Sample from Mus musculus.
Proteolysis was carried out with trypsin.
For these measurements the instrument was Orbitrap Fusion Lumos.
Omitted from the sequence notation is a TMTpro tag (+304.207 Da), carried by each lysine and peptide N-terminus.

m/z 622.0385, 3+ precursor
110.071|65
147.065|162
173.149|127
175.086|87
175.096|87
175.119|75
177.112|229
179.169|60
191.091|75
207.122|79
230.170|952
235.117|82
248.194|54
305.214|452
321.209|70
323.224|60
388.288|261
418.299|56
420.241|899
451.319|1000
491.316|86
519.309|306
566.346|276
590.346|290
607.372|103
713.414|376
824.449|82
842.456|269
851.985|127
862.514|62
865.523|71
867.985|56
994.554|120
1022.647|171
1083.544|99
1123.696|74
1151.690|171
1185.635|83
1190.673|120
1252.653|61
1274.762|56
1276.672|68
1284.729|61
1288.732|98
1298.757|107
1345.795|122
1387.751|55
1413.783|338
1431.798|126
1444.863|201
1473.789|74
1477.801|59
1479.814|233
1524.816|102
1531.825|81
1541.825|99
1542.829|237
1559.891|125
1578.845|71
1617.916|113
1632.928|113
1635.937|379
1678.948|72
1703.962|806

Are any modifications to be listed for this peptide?
No.

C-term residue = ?
K, lysine.

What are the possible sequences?
DVAKEFDK
Assignment confidence: high

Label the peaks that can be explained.
305.214: intact tag | 420.241: b1 | 451.319: y1 | 491.316: a2 | 519.309: b2 | 566.346: y2 | 590.346: b3 | 713.414: y3 | 824.449: y4-H2O | 842.456: y4 | 1022.647: b4 | 1123.696: a5 | 1151.690: b5 | 1274.762: y5 | 1298.757: b6 | 1345.795: y6 | 1413.783: b7 | 1444.863: y7